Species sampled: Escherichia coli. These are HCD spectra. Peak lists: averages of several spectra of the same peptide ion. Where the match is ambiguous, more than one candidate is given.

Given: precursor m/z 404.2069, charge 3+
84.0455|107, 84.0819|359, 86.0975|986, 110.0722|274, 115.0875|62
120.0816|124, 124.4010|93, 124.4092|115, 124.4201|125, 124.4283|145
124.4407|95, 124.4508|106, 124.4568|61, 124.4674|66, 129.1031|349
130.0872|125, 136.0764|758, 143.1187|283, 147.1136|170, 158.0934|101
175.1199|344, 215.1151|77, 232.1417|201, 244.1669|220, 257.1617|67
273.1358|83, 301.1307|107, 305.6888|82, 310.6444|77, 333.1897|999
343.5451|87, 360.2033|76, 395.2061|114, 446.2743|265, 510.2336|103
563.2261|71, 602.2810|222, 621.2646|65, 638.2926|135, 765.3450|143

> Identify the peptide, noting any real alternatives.
KQTEDYITGR - very strong, 99%

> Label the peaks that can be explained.
immonium E-18 84.0455
immonium K-17 84.0819
immonium L/I 86.0975
b2-18^2 120.0816
immonium Y 136.0764
y1-17 158.0934
y1 175.1199
y2-17 215.1151
y2 232.1417
b2 257.1617
y3 333.1897
y4 446.2743
b5 602.2810
b6 765.3450

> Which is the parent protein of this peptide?
Phosphate import ATP-binding protein PstB (pstB, P0AAH0), residues 246 to 255.